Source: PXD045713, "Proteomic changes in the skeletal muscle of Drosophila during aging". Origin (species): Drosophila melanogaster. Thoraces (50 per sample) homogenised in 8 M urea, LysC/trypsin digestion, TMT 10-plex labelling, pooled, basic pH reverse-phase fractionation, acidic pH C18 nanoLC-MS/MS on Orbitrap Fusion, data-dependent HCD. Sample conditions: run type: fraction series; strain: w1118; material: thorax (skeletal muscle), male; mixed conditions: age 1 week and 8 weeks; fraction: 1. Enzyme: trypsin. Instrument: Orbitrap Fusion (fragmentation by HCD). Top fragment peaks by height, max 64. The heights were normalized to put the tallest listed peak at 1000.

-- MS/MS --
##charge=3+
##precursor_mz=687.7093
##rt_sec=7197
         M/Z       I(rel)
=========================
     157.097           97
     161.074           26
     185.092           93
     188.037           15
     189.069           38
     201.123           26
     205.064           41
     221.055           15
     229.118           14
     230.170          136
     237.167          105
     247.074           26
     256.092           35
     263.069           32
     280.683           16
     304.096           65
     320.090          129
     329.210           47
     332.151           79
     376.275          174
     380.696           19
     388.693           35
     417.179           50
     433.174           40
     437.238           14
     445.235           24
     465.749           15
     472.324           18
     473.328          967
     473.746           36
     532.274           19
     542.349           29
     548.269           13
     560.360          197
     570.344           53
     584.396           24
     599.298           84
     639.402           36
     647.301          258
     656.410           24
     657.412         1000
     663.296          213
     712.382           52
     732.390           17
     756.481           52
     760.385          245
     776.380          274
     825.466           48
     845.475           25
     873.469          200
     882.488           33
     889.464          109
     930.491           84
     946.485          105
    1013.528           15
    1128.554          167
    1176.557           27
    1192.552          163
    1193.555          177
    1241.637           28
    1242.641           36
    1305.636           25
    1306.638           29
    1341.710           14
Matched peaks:
376.275  y1
473.328  y2
237.167  y2^2
560.360  y3
280.683  y3^2
657.412  y4
329.210  y4^2
756.481  y5
548.269  b3
663.296  b4
776.380  b5
889.464  b6
946.485  b7
1192.552  b9
1305.636  b10
542.349  y3-H2O
639.402  y4-H2O
599.298  b4-CH4SO
712.382  b5-CH4SO
825.466  b6-CH4SO
882.488  b7-CH4SO
1013.528  b8-CH4SO
1128.554  b9-CH4SO
1241.637  b10-CH4SO
157.097  int PS-CO
161.074  int GM-CO
185.092  int PS
189.069  int GM
201.123  int DL-CO
229.118  int DL
247.074  int MD
304.096  int GMD
417.179  int LGMD
230.170  tag ion
1193.555  b9 isotope
1242.641  b10-CH4SO isotope
1306.638  b10 isotope
Proposed sequence: [TMT6plex]-GM[Oxidation]NDLLGMDLVPSPK[TMT6plex] (90%) or [TMT6plex]-GMNDLLGM[Oxidation]DLVPSPK[TMT6plex] (5%)
The fragments leave the site open.
Precursor error: +0.4 ppm
Matched intensity: 76%
Bond coverage: 11 of 14
Neutral mass: 2060.106 Da